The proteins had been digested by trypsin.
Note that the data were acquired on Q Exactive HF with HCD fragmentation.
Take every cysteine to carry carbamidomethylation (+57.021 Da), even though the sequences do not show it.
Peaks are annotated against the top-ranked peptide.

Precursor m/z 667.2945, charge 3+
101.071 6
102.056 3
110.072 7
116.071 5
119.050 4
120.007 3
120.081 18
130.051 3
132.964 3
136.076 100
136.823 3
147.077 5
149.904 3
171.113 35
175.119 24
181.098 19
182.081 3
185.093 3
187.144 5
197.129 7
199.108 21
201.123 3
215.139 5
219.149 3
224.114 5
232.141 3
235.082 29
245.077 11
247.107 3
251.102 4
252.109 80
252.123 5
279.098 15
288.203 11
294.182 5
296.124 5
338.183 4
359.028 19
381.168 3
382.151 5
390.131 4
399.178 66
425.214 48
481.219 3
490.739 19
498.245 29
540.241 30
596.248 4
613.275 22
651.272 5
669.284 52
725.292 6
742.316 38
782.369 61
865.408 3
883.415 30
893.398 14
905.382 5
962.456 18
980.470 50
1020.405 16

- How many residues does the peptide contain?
  It contains 16 residues.

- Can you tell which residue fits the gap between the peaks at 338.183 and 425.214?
  Delta = 87.031; match: serine (S) (residue mass 87.032).

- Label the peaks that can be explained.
  - y_1 +R, 175.119
- y_2 +Y, 338.183
- y_3 +S, 425.214
- y_4 +D, 540.241
- y_5 +E, 669.284
- y_6 +I, 782.369
- y_7 +T, 883.415
- y_8 +P, 980.470
- y_8^2+, 490.739
- b_2 +NH, 252.109
- b_3 +F, 399.178
- b_4 +V, 498.245
- b_5 +D, 613.275
- b_6 +E, 742.316
- b_7 +Y, 905.382
- b_8 +D, 1020.405
- y_5-H2O, 651.272
- y_7-H2O, 865.408
- y_8-H2O, 962.456
- b_2-NH3, 235.082
- b_3-H2O, 381.168
- b_3-NH3, 382.151
- b_4-NH3, 481.219
- b_5-NH3, 596.248
- b_6-NH3, 725.292
- a_2, 224.114
- PT-CO internal, 171.113
- PT-H2O internal, 181.098
- TI-CO internal, 187.144
- TI-H2O internal, 197.129
- PT internal, 199.108
- TI internal, 215.139
- DE internal, 245.077
- SY internal, 251.102
- YD internal, 279.098
- immonium E, 102.056
- immonium H, 110.072
- immonium F, 120.081
- immonium Y, 136.076

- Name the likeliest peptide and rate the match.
  NHFVDEYDPTIEDSYR [high, 99%]